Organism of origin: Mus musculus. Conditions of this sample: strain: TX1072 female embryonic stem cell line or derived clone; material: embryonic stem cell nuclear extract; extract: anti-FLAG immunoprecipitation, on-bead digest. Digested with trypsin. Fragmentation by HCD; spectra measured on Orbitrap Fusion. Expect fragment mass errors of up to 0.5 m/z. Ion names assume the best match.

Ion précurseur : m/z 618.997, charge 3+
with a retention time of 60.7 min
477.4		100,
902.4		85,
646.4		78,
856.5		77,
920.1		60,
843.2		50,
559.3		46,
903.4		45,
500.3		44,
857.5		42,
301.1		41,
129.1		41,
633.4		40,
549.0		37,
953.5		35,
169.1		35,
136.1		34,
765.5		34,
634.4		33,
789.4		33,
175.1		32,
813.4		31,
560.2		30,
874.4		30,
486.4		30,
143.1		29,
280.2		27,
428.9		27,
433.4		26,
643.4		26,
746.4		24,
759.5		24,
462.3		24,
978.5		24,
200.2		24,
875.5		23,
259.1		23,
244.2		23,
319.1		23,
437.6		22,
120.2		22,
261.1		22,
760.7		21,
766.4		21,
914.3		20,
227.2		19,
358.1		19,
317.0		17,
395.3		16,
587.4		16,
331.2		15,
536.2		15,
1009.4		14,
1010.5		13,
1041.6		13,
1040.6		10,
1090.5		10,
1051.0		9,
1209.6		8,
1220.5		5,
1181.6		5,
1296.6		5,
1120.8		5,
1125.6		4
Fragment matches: [(175.1, "y1"), (462.3, "y4"), (559.3, "y5"), (280.2, "y5^2"), (646.4, "y6"), (759.5, "y7"), (856.5, "y8"), (428.9, "y8^2"), (953.5, "y9"), (477.4, "y9^2"), (843.2, "y15^2"), (789.4, "b7"), (395.3, "b7^2"), (902.4, "b8"), (500.3, "b9^2"), (549.0, "b10^2"), (1209.6, "b11"), (1296.6, "b12"), (244.2, "y2-H2O"), (358.1, "y3-NH3"), (143.1, "a2"), (1181.6, "a11"), (857.5, "y8 isotope"), (903.4, "b8 isotope")]
Top hit: GLDSMRELPPLSPSLSR
Reliability: 0.99
Also possible: n/a
Elemental formula: C79H135N23O26S | Calculated mass: 1853.9669 Da | Share of listed intensity explained: 50% | Bonds covered: 9 of 16 | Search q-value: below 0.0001 | Observed mass: 1853.969 Da | Residues the ladder does not order: G1-L2, D3-E7, S14-S16